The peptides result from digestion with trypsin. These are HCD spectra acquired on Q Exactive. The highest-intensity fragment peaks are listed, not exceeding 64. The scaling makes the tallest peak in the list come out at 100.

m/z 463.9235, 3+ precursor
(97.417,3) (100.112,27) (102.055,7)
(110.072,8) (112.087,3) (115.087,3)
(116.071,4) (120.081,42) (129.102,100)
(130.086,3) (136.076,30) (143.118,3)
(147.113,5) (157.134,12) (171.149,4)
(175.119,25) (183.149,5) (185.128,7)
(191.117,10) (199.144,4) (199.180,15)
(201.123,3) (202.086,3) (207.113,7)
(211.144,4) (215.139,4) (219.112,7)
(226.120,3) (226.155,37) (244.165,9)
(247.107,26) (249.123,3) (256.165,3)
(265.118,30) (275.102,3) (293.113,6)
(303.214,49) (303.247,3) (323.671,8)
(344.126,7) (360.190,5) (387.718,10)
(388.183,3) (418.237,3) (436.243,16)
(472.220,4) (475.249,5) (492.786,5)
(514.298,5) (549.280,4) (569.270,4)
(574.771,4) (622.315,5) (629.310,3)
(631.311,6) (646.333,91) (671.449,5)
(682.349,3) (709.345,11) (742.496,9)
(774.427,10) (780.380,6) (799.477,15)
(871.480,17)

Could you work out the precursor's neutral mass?
1388.749 Da. Working: subtract the proton mass 1.00728 from the m/z, then multiply by 3.

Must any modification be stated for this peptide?
No, there is none to report.

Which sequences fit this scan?
EYIIPKPMDKR (confidence 0.99)

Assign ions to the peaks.
y1: 175.119
y2: 303.214
y3: 418.237
y4: 549.280
y5: 646.333
y5^2: 323.671
y6: 774.427
y6^2: 387.718
y7: 871.480
y7^2: 436.243
y8^2: 492.786
b2: 293.113
y5-NH3: 629.310
b2-H2O: 275.102
b3-H2O: 388.183
a1: 102.055
a2: 265.118
internal IP-CO: 183.149
internal IP: 211.144
internal PK: 226.155
internal PMD: 344.126
internal KPMD: 472.220
internal PKPMD: 569.270
immonium R-NH3: 112.087
immonium Y: 136.076

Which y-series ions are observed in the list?
y1, y2, y3, y4, y5, y6, y7 and y8.

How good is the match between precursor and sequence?
The mass error is 0.0 ppm, as the calculated m/z is 463.9235.

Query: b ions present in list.
b2.

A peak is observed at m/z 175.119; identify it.
m/z 175.119 is labelled y1, which refers to the last residue (R), charge 1+.